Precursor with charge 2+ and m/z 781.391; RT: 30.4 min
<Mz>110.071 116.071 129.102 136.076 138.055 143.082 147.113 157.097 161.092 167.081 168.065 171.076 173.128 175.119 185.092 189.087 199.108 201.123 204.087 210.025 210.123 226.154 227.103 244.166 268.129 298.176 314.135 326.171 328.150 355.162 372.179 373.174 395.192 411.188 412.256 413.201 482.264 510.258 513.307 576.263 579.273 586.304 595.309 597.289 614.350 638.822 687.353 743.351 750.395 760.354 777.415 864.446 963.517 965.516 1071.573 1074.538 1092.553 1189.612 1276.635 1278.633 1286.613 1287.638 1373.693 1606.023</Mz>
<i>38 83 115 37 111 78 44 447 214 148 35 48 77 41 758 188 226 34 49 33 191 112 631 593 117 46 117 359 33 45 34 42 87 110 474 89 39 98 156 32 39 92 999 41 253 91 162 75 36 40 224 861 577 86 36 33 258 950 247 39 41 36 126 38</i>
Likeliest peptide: TSPSPEVSYTTPAPK
Chance of being right: 99%
Other contenders: none
Intensity explained: 88% | Bond coverage: 12 of 14 | Protein match: Target of Nesh-SH3 (ABI3BP, Q7Z7G0) | Position in protein: 564-578 | Neutral mass: 1560.767 Da
Fragment annotation:
  129.10 y1-H2O
  136.08 Y immonium
  147.11 y1
  157.10 int. SP-CO
  161.09 a2
  167.08 int. SP-H2O
  171.08 b2-H2O
  185.09 int. SP
  189.09 b2
  199.11 int. TP
  226.15 y2-H2O
  227.10 int. PE
  244.17 y2
  268.13 b3-H2O
  298.18 y3-NH3
  314.14 int. SPE
  326.17 int. PEV
  355.16 b4-H2O
  373.17 b4
  411.19 int. PSPE
  412.26 y4
  413.20 int. SPEV
  482.26 y9²⁺
  510.26 int. PSPEV
  513.31 y5
  576.26 int. PEVSY
  586.30 y11-H2O²⁺
  595.31 y11²⁺
  597.29 int. PSPEVS
  614.35 y6
  638.82 y12²⁺
  687.35 y13²⁺
  777.42 y7
  864.45 y8
  963.52 y9
  1074.54 y10-H2O
  1092.55 y10
  1189.61 y11
  1276.64 y12
  1373.69 y13

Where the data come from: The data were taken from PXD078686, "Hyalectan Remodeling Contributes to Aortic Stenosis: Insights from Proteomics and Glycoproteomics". Sampled organism(s): Homo sapiens. Experimental condition: material: aortic valve leaflet; extract: 4 M guanidine hydrochloride extract (core matrisome), deglycosylated. Cleaved with trypsin. Tandem mass spectra were obtained on Q Exactive HF by means of HCD fragmentation.